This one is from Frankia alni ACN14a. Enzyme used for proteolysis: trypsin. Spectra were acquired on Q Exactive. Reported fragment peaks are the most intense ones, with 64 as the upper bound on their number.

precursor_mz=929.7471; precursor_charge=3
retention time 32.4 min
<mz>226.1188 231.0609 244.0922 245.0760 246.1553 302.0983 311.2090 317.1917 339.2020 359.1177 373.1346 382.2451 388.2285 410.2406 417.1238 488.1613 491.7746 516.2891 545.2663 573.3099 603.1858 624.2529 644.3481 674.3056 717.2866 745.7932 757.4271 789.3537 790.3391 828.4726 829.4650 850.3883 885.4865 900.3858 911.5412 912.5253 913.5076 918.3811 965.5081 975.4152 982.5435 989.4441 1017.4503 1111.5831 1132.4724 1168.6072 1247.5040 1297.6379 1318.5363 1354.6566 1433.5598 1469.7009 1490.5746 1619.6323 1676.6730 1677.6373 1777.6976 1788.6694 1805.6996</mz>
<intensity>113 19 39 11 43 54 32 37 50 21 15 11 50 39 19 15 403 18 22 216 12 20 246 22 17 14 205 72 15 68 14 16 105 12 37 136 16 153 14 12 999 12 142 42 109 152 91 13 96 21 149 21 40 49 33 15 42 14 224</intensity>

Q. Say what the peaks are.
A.
- 246.1553: y_2 +AR
- 317.1917: y_3 +A
- 388.2285: y_4 +A
- 516.2891: y_5 +Q
- 573.3099: y_6 +G
- 644.3481: y_7 +A
- 757.4271: y_8 +L
- 828.4726: y_9 +A
- 885.4865: y_10 +G
- 982.5435: y_11 +P
- 491.7746: y_11^2+
- 1111.5831: y_12 +E
- 1168.6072: y_13 +G
- 1297.6379: y_14 +E
- 1354.6566: y_15 +G
- 1469.7009: y_16 +D
- 545.2663: b_5
- 674.3056: b_6 +E
- 918.3811: b_8 +DE
- 1017.4503: b_9 +V
- 1132.4724: b_10 +D
- 1247.5040: b_11 +D
- 624.2529: b_11^2+
- 1318.5363: b_12 +A
- 1433.5598: b_13 +D
- 717.2866: b_13^2+
- 1490.5746: b_14 +G
- 745.7932: b_14^2+
- 1619.6323: b_15 +E
- 1676.6730: b_16 +G
- 1805.6996: b_17 +E
- 965.5081: y_11-NH3
- 1788.6694: b_17-NH3
- 1777.6976: a_17
- 226.1188: int. PGA
- 231.0609: int. DD
- 244.0922: int. ADG
- 245.0760: int. DE
- 302.0983: int. DDA
- 339.2020: int. PGAL
- 359.1177: int. DADG
- 373.1346: int. ADGE
- 410.2406: int. PGALA
- 417.1238: int. DDAD

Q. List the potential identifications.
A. VSRSDEDEVDDADGEGEPGALAGQAAAR
Assignment confidence: confident
Lower-ranked matches: none close

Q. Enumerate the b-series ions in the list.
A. b5, b6, b8, b9, b10, b11, b12, b13, b14, b15, b16 and b17.

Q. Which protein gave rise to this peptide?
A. Negative regulator of sigma-B (Antagonist protein rsbS) (Partial match) (FRAAL1276, Q0RR84), residues 105 to 132.

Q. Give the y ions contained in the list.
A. y2, y3, y4, y5, y6, y7, y8, y9, y10, y11, y12, y13, y14, y15 and y16.

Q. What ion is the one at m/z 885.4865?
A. m/z 885.4865 is due to y_10, that is, the last 10 residues (GALAGQAAAR), charge 1+.